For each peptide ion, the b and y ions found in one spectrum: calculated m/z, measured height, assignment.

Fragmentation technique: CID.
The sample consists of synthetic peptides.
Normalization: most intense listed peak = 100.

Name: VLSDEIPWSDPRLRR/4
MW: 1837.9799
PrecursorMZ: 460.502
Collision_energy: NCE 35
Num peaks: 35
166.114 1 y2++
175.119 1 y1+
213.160 7 b2+
233.158 4 y5+++
271.500 1 y6+++
300.192 1 b3+
300.510 1 y7+++
300.706 1 y4++
331.220 1 y2+
349.233 63 y5++
362.537 1 y8+++
394.888 48 y9+++
406.746 1 y6++
415.219 1 b4+
432.583 2 y10+++
444.304 1 y3+
450.262 3 y7++
475.597 1 y11+++
542.950 100 y13+++
543.302 100 y8++
544.261 22 b5+
555.630 1 b14+++
591.828 54 y9++
600.405 1 y4+
648.370 2 y10++
657.345 15 b6+
697.458 1 y5+
698.349 1 b12++
712.891 1 y11++
754.398 1 b7+
770.405 1 y12++
812.485 1 y6+
813.921 1 y13++
940.477 1 b8+
1142.536 1 b10+

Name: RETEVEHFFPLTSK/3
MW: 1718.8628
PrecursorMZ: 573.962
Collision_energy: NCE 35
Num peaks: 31
234.145 4 y2+
273.168 1 y5++
286.151 1 b2+
308.158 1 b5++
335.193 4 y3+
372.680 1 b6++
420.237 1 y7++
441.209 100 b7++
448.277 1 y4+
488.766 38 y8++
514.743 46 b8++
516.241 17 b4+
545.329 31 y5+
553.287 4 y9++
588.278 27 b9++
602.822 12 y10++
615.310 11 b5+
636.804 4 b10++
667.343 1 y11++
692.398 43 y6+
693.346 24 b11++
717.867 2 y12++
744.352 61 b6+
782.388 1 y13++
787.386 4 b13++
839.466 40 y7+
881.411 11 b7+
976.525 6 y8+
1028.480 4 b8+
1105.568 1 y9+
1175.548 11 b9+

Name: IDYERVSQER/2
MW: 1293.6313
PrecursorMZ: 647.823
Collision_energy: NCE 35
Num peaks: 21
229.118 1 b2+
304.162 1 y2+
339.166 1 b5++
387.714 8 y6++
392.182 1 b3+
432.217 1 b7++
432.220 1 y3+
519.252 4 y4+
521.224 1 b4+
533.767 100 y8++
560.767 1 b9++
591.281 1 y9++
618.321 4 y5+
677.325 2 b5+
774.422 1 y6+
776.394 1 b6+
863.426 1 b7+
903.464 1 y7+
991.484 1 b8+
1066.528 1 y8+
1120.527 6 b9+

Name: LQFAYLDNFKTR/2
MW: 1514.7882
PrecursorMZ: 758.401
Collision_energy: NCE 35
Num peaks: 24
242.150 11 b2+
276.167 6 y2+
389.218 10 b3+
404.262 5 y3+
447.246 1 y7++
460.255 10 b4+
528.777 7 y8++
551.330 6 y4+
564.296 6 y9++
623.319 11 b5+
637.830 100 y10++
665.373 29 y5+
701.859 19 y11++
736.403 22 b6+
780.400 46 y6+
851.430 10 b7+
893.484 42 y7+
965.473 2 b8+
1056.547 57 y8+
1112.541 5 b9+
1127.584 32 y9+
1240.636 5 b10+
1274.653 48 y10+
1341.684 3 b11+

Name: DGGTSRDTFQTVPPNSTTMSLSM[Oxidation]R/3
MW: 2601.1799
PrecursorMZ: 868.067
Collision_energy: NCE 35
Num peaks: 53
305.155 1 y5++
322.154 1 y2+
331.125 1 b4+
345.146 1 b7++
370.675 1 y6++
395.670 1 b8++
409.186 1 y3+
418.157 1 b5+
421.199 1 y7++
469.204 1 b9++
515.239 1 y9++
522.270 1 y4+
533.233 2 b10++
572.260 1 y10++
583.757 7 b11++
609.302 1 y5+
620.787 1 y11++
633.291 12 b12++
669.313 100 y12++
681.818 1 b13++
689.285 1 b7+
718.847 1 y13++
730.344 1 b14++
740.343 1 y6+
769.371 1 y14++
787.366 1 b15++
790.333 2 b8+
830.882 2 b16++
833.400 3 y15++
841.391 4 y7+
881.406 1 b17++
906.935 1 y16++
937.401 2 b9+
957.458 1 y17++
1014.972 1 y18++
1065.460 3 b10+
1097.508 1 b21++
1136.538 1 y20++
1141.024 1 b22++
1143.513 1 y10+
1166.507 2 b11+
1187.062 1 y21++
1214.541 1 b23++
1215.573 1 y22++
1240.566 1 y11+
1244.084 1 y23++
1265.576 34 b12+
1337.619 42 y12+
1436.687 1 y13+
1459.681 1 b14+
1537.735 1 y14+
1573.724 1 b15+
1665.793 1 y15+

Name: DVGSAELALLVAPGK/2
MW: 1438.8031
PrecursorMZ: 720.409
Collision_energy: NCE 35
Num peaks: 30
204.134 1 y2+
215.103 1 b2+
272.124 1 b3+
301.187 59 y3+
349.234 1 y7++
359.156 2 b4+
372.224 84 y4+
430.193 2 b5+
441.295 1 y9++
471.293 23 y5+
541.334 1 y11++
559.236 4 b6+
584.377 21 y6+
613.361 2 y13++
662.895 1 y14++
672.320 10 b7+
697.461 18 y7+
743.357 10 b8+
768.498 18 y8+
856.441 19 b9+
881.582 10 y9+
969.525 32 b10+
1010.624 11 y10+
1068.594 100 b11+
1081.662 6 y11+
1139.631 74 b12+
1168.694 1 y12+
1225.715 8 y13+
1236.683 1 b13+
1293.705 1 b14+

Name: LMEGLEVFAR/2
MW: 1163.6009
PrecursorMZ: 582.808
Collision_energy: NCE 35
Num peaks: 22
175.119 2 y1+
245.132 22 b2+
246.156 10 y2+
311.171 1 y5++
367.713 1 y6++
374.174 11 b3+
393.224 31 y3+
396.224 1 y7++
431.196 4 b4+
460.745 8 y8++
492.293 27 y4+
526.266 16 y9++
544.280 16 b5+
621.336 50 y5+
673.323 12 b6+
734.420 10 y6+
772.391 13 b7+
791.441 44 y7+
919.459 7 b8+
920.484 100 y8+
990.496 5 b9+
1051.524 3 y9+

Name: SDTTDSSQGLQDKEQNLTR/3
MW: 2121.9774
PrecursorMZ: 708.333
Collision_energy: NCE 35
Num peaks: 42
203.066 1 b2+
252.150 1 y4++
276.167 2 y2+
304.114 4 b3+
316.180 1 y5++
389.251 1 y3+
405.162 1 b4+
444.749 5 y7++
502.262 13 y8++
503.294 5 y4+
520.189 6 b5+
566.291 9 y9++
607.221 6 b6+
622.833 11 y10++
631.352 5 y5+
651.344 29 y11++
682.302 4 b13++
694.253 3 b7+
715.373 4 y12++
746.824 2 b14++
758.889 29 y13++
760.395 6 y6+
802.405 64 y14++
810.853 3 b15++
822.311 3 b8+
859.919 100 y15++
867.874 1 b16++
879.333 1 b9+
888.490 2 y7+
910.443 87 y16++
924.416 2 b17++
960.966 71 y17++
992.417 3 b10+
1003.517 1 y8+
1018.480 2 y18++
1120.475 1 b11+
1131.575 1 y9+
1235.502 1 b12+
1244.659 1 y10+
1301.681 1 y11+
1363.597 1 b13+
1492.640 1 b14+

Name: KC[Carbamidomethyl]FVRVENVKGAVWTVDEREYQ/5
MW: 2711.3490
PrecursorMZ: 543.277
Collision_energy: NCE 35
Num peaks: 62
231.128 1 b5+++
264.151 1 b6+++
268.138 1 b4++
289.133 1 b2+
298.145 1 y4++
307.165 1 b7+++
310.140 8 y2+
345.180 1 b8+++
346.189 1 b5++
362.667 3 y5++
378.203 1 b9+++
395.723 1 b6++
420.901 46 b10+++
436.201 1 b3+
439.182 2 y3+
460.245 2 b7++
463.587 2 b12+++
469.714 32 y7++
517.266 4 b8++
520.238 5 y8++
527.595 5 y13+++
535.270 6 b4+
558.636 15 b14+++
560.618 1 y14+++
566.800 7 b9++
595.283 10 y4+
598.632 2 y15+++
613.278 3 y9++
630.848 9 b10++
659.358 2 b11++
662.812 2 y10++
663.684 10 b17+++
674.669 29 y17+++
691.371 2 b5+
694.877 4 b12++
698.331 1 y11++
724.326 14 y5+
726.703 2 y18+++
744.411 2 b13++
758.732 2 b19+++
759.726 2 y19+++
790.439 1 b6+
790.889 1 y13++
801.746 12 b20+++
837.451 1 b14++
839.353 100 y6+
840.423 44 y14++
856.101 1 b21+++
887.975 1 b15++
897.444 1 y15++
919.482 1 b7+
937.509 1 b16++
938.421 5 y7+
1011.500 1 y17++
1033.525 1 b8+
1039.469 1 y8+
1059.544 1 b18++
1132.593 1 b9+
1139.085 1 y19++
1212.619 1 y20++
1225.548 1 y9+
1260.688 1 b10+

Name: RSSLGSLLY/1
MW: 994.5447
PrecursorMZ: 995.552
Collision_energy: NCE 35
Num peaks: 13
295.165 1 y2+
331.172 3 b3+
408.249 1 y3+
444.257 3 b4+
495.281 1 y4+
501.278 7 b5+
552.303 1 y5+
588.310 10 b6+
665.387 1 y6+
701.394 25 b7+
752.419 2 y7+
814.478 100 b8+
839.451 1 y8+

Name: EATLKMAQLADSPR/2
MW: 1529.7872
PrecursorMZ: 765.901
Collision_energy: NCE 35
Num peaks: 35
272.172 3 y2+
302.135 6 b3+
359.204 46 y3+
373.199 1 b7++
415.219 4 b4+
429.227 1 y8++
437.229 1 b8++
474.231 15 y4+
493.771 1 b9++
529.289 2 b10++
543.314 5 b5+
545.268 19 y5+
558.795 15 y10++
586.803 1 b11++
615.337 9 y11++
630.319 3 b12++
658.352 23 y6+
665.861 18 y12++
674.354 18 b6+
678.845 5 b13++
701.380 40 y13++
745.391 14 b7+
786.410 23 y7+
857.448 53 y8+
873.450 8 b8+
986.534 7 b9+
988.488 100 y9+
1057.571 8 b10+
1116.583 25 y10+
1172.598 47 b11+
1229.667 3 y11+
1259.630 3 b12+
1330.715 1 y12+
1356.683 2 b13+
1401.752 3 y13+

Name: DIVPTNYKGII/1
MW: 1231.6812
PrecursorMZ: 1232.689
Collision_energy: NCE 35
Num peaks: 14
425.239 1 b4+
430.302 6 y4+
526.287 1 b5+
593.366 5 y5+
640.330 1 b6+
707.409 3 y6+
803.393 11 b7+
808.456 1 y7+
905.509 78 y8+
931.488 3 b8+
988.510 19 b9+
1004.578 11 y9+
1101.594 100 b10+
1117.662 13 y10+